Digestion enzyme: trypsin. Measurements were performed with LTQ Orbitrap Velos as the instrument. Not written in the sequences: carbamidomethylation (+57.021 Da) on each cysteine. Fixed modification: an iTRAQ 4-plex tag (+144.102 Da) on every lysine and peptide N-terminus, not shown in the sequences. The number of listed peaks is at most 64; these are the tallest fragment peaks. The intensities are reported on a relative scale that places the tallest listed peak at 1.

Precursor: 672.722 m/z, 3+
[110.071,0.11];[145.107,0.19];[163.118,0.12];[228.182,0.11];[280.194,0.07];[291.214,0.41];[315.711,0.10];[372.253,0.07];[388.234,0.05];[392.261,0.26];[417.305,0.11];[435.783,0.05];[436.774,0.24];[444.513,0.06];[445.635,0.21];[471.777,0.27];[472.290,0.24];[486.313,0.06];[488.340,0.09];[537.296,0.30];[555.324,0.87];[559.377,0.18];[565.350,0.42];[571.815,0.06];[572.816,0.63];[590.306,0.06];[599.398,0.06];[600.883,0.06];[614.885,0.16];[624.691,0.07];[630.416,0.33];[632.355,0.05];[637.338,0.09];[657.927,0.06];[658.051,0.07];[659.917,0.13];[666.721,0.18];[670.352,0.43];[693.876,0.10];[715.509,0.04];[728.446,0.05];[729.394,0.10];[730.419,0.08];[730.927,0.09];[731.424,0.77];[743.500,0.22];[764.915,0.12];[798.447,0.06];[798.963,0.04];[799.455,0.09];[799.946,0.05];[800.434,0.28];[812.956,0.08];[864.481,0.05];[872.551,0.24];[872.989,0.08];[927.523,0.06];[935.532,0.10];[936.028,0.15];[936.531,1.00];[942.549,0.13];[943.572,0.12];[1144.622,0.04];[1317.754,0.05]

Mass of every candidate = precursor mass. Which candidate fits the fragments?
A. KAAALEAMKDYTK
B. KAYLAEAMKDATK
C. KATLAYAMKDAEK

Candidate A, KAAALEAMKDYTK.

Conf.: almost certain, 99%
Peak labels:
y1	291.214
y2	392.261
y3	555.324
y4	670.352
y5	942.549
y5²⁺	471.777
y6²⁺	537.296
y7	1144.622
y7²⁺	572.816
y8²⁺	637.338
y9²⁺	693.876
y10²⁺	729.394
y11²⁺	764.915
y12²⁺	800.434
b1	417.305
b2	488.340
b3	559.377
b3²⁺	280.194
b4	630.416
b4²⁺	315.711
b5	743.500
b5²⁺	372.253
b6²⁺	436.774
b7	943.572
b7²⁺	472.290
b10²⁺	731.424
b11²⁺	812.956
a5	715.509
precursor-H2O³⁺	666.721
internal-AMKD	590.306
cleaved tag	145.107